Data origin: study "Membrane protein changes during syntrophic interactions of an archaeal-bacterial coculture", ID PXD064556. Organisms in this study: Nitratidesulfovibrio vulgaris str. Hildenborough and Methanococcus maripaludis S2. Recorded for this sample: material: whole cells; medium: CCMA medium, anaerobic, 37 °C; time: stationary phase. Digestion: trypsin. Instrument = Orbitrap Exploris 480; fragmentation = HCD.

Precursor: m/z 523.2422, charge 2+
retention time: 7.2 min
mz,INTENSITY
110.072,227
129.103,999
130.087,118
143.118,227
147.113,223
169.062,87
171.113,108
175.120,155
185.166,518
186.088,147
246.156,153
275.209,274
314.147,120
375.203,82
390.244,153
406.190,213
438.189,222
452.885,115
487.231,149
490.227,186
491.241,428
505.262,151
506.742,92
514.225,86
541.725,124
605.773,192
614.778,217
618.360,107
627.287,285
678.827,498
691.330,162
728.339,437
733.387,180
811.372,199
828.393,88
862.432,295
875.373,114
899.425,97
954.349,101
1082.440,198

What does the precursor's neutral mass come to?
1044.470 Da; that is (m/z − 1.00728) times 2.

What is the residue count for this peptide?
It contains 9 residues.

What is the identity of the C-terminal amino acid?
R (arginine).

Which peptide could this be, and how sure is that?
  GLM[Oxidation]THDEAR 0.99

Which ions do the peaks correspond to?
{"y6": 728.339, "precursor-CH4SO++": 491.241, "y5": 627.287, "a2": 143.118, "immonium H": 110.072, "y7++": 438.189, "y7-CH4SO++": 406.190, "y7-CH4SO": 811.372, "y4": 490.227, "y1": 175.120, "y2": 246.156, "y5++": 314.147, "y7": 875.373, "b2": 171.113, "y3": 375.203}

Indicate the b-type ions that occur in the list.
b2.